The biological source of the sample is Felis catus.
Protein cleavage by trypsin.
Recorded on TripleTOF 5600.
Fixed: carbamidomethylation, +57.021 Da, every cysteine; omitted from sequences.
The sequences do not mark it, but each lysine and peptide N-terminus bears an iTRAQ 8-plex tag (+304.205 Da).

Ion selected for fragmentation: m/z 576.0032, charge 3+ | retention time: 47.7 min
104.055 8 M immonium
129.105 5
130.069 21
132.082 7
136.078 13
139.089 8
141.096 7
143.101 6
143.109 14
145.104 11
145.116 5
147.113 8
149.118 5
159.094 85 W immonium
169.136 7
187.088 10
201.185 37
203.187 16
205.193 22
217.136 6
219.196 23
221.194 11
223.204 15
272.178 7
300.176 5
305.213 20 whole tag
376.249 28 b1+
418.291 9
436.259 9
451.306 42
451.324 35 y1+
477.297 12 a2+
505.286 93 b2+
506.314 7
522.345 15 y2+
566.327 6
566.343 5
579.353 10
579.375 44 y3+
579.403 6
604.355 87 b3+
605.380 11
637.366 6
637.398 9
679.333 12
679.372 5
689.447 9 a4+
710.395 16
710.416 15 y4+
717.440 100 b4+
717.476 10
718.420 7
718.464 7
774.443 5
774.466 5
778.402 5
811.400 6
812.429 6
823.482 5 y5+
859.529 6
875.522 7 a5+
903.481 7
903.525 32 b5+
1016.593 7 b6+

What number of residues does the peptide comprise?
It contains 10 residues.

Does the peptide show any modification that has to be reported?
None to report.

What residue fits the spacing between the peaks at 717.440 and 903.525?
The difference is 186.085, which corresponds to tryptophan (W), residue mass 186.079.

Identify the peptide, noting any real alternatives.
{"AEVLWLMGAK": "99%"}

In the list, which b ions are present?
b1, b2, b3, b4, b5 and b6.